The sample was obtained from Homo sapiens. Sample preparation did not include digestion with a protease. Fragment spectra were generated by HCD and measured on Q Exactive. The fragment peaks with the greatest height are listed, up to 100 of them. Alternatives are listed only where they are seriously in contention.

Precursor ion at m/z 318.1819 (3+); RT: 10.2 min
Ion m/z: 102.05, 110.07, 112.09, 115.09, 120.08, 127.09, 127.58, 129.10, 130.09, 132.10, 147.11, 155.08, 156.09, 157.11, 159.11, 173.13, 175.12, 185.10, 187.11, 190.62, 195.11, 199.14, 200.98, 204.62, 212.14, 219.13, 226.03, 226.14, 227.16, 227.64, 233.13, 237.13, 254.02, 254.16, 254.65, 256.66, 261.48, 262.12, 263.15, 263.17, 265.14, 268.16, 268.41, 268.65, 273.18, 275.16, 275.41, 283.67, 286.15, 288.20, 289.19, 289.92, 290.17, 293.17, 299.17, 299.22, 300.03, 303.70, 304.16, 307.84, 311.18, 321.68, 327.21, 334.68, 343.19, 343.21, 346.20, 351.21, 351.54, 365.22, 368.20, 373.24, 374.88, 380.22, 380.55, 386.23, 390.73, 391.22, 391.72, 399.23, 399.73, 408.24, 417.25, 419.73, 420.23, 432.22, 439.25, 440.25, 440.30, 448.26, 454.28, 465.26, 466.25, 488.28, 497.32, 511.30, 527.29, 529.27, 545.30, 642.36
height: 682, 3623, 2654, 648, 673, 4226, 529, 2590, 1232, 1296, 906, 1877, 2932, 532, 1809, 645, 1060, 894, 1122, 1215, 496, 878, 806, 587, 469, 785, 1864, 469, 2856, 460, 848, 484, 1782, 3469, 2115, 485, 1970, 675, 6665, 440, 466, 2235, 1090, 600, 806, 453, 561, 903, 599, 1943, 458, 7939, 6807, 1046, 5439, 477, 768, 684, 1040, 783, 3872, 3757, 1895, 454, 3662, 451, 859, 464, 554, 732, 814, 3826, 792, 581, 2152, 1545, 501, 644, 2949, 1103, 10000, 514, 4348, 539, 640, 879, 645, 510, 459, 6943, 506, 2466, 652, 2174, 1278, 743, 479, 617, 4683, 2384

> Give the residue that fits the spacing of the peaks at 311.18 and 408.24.
The gap equals 97.06 and corresponds to proline (P), which has a residue mass of 97.05.

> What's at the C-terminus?
L/I, leucine or isoleucine.

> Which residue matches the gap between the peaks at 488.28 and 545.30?
Spacing 57.02 -> glycine (G), residue mass 57.02.

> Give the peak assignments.
132.10 [y1+], 288.20 [y2+], 417.25 [y3+], 488.28 [y4+], 545.30 [y5+], 642.36 [y6+], 321.68 [y6++], 399.73 [y7++], 448.26 [y8++], 299.17 [y8+++], 155.08 [b2+], 311.18 [b3+], 156.09 [b3++], 408.24 [b4+], 204.62 [b4++], 465.26 [b5+], 233.13 [b5++], 268.65 [b6++], 399.23 [y3-H2O+], 527.29 [y5-H2O+], 390.73 [y7-H2O++], 391.22 [y7-NH3++], 439.25 [y8-H2O++], 293.17 [b3-H2O+], 127.09 [a2+], 351.21 [internal PRP], 102.05 [immonium E], 112.09 [immonium R-NH3]

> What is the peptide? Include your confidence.
1. GPRPGAERL, 0.99